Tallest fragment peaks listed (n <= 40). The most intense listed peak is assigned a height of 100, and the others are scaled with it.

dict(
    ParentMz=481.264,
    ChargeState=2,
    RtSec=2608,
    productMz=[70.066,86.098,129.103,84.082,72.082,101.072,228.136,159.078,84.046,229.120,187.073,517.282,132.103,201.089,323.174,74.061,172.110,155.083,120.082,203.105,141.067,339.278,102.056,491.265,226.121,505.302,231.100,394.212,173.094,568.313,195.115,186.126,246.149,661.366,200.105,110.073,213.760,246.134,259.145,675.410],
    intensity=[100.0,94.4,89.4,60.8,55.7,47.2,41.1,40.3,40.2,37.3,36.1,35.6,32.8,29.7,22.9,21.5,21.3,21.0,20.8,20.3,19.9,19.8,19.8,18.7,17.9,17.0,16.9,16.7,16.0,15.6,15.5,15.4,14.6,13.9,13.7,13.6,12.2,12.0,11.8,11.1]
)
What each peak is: 70.07 = immonium P | 72.08 = immonium V | 101.07 = a1 | 228.14 = y2-H2O | 84.05 = immonium Q-NH3 | 229.12 = y2-NH3 | 517.28 = internal PPPPQ | 323.17 = internal PPQ | 172.11 = a2 | 491.27 = b5 | 394.21 = b4 | 568.31 = y5 | 246.15 = y2 | 200.11 = b2
Sequence: QAPPPPQQV
Match confidence: almost certain
Share of listed intensity explained: 41%
Bonds covered: 4 of 8
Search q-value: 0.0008
From protein: Forkhead box protein J3 (FOXJ3, Q9UPW0)
Residues: 438-446
Protein's organism: Homo sapiens

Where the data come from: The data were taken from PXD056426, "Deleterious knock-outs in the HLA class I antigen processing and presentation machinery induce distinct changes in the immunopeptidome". The analysed material came from Homo sapiens. There was no protease digestion in this experiment. Run on Q Exactive HF, fragmented with HCD.